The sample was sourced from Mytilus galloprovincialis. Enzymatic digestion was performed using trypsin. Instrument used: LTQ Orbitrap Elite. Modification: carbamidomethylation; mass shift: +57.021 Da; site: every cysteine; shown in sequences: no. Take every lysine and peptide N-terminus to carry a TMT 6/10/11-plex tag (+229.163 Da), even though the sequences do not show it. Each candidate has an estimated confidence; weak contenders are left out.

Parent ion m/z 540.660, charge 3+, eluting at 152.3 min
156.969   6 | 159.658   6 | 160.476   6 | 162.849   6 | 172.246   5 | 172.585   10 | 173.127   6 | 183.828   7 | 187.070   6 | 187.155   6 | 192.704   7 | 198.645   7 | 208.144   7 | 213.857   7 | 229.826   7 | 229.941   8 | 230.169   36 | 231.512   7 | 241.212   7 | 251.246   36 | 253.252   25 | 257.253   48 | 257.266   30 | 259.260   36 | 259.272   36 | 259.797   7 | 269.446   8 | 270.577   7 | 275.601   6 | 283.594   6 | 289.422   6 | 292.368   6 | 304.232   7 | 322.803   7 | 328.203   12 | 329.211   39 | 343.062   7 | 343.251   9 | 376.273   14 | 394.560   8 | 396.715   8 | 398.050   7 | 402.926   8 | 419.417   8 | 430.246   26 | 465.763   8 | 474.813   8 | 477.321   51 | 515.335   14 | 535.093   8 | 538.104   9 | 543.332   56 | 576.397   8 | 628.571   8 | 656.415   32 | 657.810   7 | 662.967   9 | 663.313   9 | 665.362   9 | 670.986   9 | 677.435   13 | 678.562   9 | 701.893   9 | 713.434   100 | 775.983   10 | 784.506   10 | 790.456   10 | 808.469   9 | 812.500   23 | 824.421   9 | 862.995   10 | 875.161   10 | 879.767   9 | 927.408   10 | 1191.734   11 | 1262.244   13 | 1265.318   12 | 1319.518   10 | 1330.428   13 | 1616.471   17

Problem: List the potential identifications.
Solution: AELLGVMSITK, 0.99

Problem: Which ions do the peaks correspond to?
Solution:
y1+ +K 376.273
y2+ +T 477.321
y4+ +SI 677.435
y5+ +M 808.469
b2+ +AE 430.246
b3+ +L 543.332
b4+ +L 656.415
b5+ +G 713.434
b6+ +V 812.500
y5-H2O+ 790.456
a3+ 515.335
a6+ 784.506
intact tag 230.169

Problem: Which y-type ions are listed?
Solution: y1, y2, y4 and y5.

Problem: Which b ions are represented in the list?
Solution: b2, b3, b4, b5 and b6.